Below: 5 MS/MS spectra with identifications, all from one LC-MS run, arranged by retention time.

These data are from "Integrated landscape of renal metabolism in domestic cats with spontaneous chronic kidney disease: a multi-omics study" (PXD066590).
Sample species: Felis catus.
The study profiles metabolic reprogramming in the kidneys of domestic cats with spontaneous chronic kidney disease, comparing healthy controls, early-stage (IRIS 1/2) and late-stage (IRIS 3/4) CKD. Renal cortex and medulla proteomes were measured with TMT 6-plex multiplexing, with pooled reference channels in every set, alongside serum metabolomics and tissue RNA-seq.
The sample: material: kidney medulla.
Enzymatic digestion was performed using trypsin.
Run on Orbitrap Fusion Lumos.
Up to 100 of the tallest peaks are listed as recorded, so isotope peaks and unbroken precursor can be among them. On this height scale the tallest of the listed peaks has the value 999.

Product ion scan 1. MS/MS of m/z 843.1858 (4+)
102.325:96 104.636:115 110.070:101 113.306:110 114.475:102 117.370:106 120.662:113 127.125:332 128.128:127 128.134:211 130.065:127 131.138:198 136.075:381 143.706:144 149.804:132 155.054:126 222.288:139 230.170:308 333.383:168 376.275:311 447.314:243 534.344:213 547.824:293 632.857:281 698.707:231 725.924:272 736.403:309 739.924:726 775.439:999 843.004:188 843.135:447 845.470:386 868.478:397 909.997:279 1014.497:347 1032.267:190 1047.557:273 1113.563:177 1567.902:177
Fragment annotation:
- y1+ +K[TMT6plex], 376.275
- y2+ +A, 447.314
- y3+ +S, 534.344
- y5+ +SD, 736.403
- y7+ +DY, 1014.497
- y8+ +V, 1113.563
- b6++, 547.824
- b10++, 739.924
- b11++ +A, 775.439
- b12++ +W, 868.478
- b15++ +TQE, 1047.557
- b15+++, 698.707
- b8-H2O++, 632.857
- b13-H2O++, 909.997
- imm(H), 110.070
- imm(Y), 136.075
- cleaved tag, 230.170
- tag reporter, 127.125
- tag reporter, 128.128
- tag reporter, 128.134
- tag reporter, 131.138
Match: [TMT6plex]-HGK[TMT6plex]PTDSTPVAWTQEYVDYSDSAK[TMT6plex] (0.90)

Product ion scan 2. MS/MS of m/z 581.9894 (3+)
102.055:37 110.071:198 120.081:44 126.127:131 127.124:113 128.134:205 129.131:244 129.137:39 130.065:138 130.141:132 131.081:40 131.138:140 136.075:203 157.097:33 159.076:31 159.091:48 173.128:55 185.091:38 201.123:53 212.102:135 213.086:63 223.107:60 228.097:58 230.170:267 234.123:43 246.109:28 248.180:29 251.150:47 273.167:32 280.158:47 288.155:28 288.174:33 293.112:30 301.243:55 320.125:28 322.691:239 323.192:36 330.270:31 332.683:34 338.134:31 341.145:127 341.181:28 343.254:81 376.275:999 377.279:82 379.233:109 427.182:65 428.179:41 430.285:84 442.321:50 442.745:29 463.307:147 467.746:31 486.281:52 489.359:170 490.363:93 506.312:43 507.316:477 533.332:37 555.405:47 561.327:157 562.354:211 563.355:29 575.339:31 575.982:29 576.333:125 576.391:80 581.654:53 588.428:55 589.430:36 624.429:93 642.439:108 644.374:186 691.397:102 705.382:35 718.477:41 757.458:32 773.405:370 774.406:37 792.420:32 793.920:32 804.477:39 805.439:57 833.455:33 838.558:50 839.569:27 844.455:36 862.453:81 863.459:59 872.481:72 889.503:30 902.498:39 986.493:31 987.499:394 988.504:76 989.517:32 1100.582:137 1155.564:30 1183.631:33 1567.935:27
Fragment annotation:
- y1+ +K[TMT6plex], 376.275
- y2+ +M, 507.316
- y3+ +H, 644.374
- y3++, 322.691
- y4+ +L, 757.458
- y4++, 379.233
- y6++ +VD, 486.281
- y8+ +PD, 1183.631
- b1+ +[TMT6plex]-I, 343.254
- b2+ +S, 430.285
- b3+ +M, 561.327
- b5+ +PD, 773.405
- b6+ +V, 872.481
- b7+ +D, 987.499
- b8+ +L, 1100.582
- a3+, 533.332
- parent-H2O+++, 575.982
- int. PD-CO, 185.091
- int. PD, 213.086
- int. LH, 251.150
- int. PDVD, 427.182
- imm(H), 110.071
- cleaved tag, 230.170
- tag reporter, 126.127
- tag reporter, 127.124
- tag reporter, 128.134
- tag reporter, 129.131
- tag reporter, 129.137
- tag reporter, 130.141
- tag reporter, 131.138
- y3++ isotope, 323.192
- y1+ isotope, 377.279
- b5+ isotope, 774.406
- b7+ isotope, 988.504
Match: [TMT6plex]-ISMPDVDLHMK[TMT6plex] (0.99)

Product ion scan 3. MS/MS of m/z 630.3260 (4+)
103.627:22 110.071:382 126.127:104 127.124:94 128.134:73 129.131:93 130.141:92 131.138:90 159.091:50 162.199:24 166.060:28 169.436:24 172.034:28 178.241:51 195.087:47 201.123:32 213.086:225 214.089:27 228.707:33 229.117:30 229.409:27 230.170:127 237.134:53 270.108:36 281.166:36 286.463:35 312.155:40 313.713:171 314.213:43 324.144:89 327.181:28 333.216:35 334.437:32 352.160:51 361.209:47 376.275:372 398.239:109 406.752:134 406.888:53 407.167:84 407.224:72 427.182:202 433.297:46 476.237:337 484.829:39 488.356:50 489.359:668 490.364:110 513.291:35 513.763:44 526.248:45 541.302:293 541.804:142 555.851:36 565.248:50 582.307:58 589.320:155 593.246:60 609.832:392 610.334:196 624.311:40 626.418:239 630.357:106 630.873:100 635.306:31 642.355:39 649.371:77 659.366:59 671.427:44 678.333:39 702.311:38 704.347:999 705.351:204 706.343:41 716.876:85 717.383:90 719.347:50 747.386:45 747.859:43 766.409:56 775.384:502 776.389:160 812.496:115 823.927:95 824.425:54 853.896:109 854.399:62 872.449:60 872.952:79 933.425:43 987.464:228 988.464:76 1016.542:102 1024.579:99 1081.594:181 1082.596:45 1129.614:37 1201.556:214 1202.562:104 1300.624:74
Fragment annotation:
- y1+ +K[TMT6plex], 376.275
- y2+ +L, 489.359
- y3+ +H, 626.418
- y3++, 313.713
- y4+ +W, 812.496
- y4++, 406.752
- y6+ +PD, 1024.579
- y7+ +G, 1081.594
- y7++, 541.302
- y8++ +H, 609.832
- y8+++, 406.888
- y9++ +V, 659.366
- y10++ +D, 716.876
- y11++ +V, 766.409
- y12++ +D, 823.927
- b1+ +[TMT6plex]-M, 361.209
- b2+ +D, 476.237
- b3+ +I, 589.320
- b4+ +D, 704.347
- b5+ +A, 775.384
- b7+ +PD, 987.464
- b9+ +VD, 1201.556
- b10+ +V, 1300.624
- b11++ +H, 719.347
- b12++ +G, 747.859
- b14++ +PD, 853.896
- y4-NH3++, 398.239
- a1+, 333.216
- a5+, 747.386
- int. HG, 195.087
- int. DI-CO, 201.123
- int. PD, 213.086
- int. DI, 229.117
- int. VH, 237.134
- int. GPD, 270.108
- int. PDV, 312.155
- int. WH, 324.144
- int. DVH, 352.160
- int. HGPD, 407.167
- int. PDVD, 427.182
- int. PDVDV, 526.248
- imm(H), 110.071
- imm(W), 159.091
- cleaved tag, 230.170
- tag reporter, 126.127
- tag reporter, 127.124
- tag reporter, 128.134
- tag reporter, 129.131
- tag reporter, 130.141
- tag reporter, 131.138
- int. PD isotope, 214.089
- y3++ isotope, 314.213
- y8+++ isotope, 407.224
- y2+ isotope, 490.364
- y7++ isotope, 541.804
- y8++ isotope, 610.334
- b4+ isotope, 705.351
- y10++ isotope, 717.383
- b5+ isotope, 776.389
- y12++ isotope, 824.425
- b14++ isotope, 854.399
- b7+ isotope, 988.464
- y7+ isotope, 1082.596
- b9+ isotope, 1202.562
Match: [TMT6plex]-MDIDAPDVDVHGPDWHLK[TMT6plex] (0.99)

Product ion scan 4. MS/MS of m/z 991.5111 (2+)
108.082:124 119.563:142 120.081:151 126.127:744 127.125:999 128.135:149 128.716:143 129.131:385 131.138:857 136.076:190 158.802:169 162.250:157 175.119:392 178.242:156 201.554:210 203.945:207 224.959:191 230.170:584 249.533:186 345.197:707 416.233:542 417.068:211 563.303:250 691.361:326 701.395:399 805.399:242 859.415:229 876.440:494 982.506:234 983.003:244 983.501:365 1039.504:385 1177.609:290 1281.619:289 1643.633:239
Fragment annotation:
- y1+ +R, 175.119
- y7+, 701.395
- y11+, 1177.609
- b1+ +[TMT6plex]-D, 345.197
- b2+ +A, 416.233
- b3+ +F, 563.303
- b4+ +Q, 691.361
- b5+ +N, 805.399
- b6+ +A, 876.440
- b7+ +Y, 1039.504
- b9+ +LE, 1281.619
- b6-NH3+, 859.415
- parent-H2O++, 982.506
- imm(F), 120.081
- imm(Y), 136.076
- cleaved tag, 230.170
- tag reporter, 126.127
- tag reporter, 127.125
- tag reporter, 128.135
- tag reporter, 129.131
- tag reporter, 131.138
- parent-H2O++ isotope, 983.003
- parent-H2O++ 2nd isotope, 983.501
Match: [TMT6plex]-DAFQNAYLELGGLGER (0.99)

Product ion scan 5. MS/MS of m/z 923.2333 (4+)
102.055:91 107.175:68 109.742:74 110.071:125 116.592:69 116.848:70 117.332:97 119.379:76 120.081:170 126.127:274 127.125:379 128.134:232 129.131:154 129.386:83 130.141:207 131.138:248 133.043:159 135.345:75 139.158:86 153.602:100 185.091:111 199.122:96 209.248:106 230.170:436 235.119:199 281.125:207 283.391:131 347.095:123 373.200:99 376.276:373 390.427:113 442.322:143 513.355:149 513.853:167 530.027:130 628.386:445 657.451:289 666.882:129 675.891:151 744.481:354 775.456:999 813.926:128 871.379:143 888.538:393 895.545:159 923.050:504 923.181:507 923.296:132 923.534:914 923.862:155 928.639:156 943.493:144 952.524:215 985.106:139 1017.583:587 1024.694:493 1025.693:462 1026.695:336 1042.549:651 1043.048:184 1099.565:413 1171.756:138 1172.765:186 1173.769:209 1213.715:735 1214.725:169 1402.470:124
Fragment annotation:
- y1+ +K[TMT6plex], 376.276
- y4+ +PLA, 657.451
- y5+ +S, 744.481
- y9+, 1213.715
- y10++ +H, 675.891
- y14++, 943.493
- y16++ +PT, 1042.549
- y17++ +N, 1099.565
- b2+ +[TMT6plex]-LV, 442.322
- b4+ +GE, 628.386
- b5+ +F, 775.456
- b6+ +L, 888.538
- b7+ +E, 1017.583
- y10-H2O++, 666.882
- int. SP, 185.091
- int. HP, 235.119
- imm(E), 102.055
- imm(H), 110.071
- imm(F), 120.081
- imm(C(cam)), 133.043
- cleaved tag, 230.170
- tag reporter, 126.127
- tag reporter, 127.125
- tag reporter, 128.134
- tag reporter, 129.131
- tag reporter, 130.141
- tag reporter, 131.138
- y16++ isotope, 1043.048
- y9+ isotope, 1214.725
Match: [TMT6plex]-LVGEFLETTC[Carbamidomethyl]INPTFIC[Carbamidomethyl]DHPQIMSPLAK[TMT6plex] (0.90)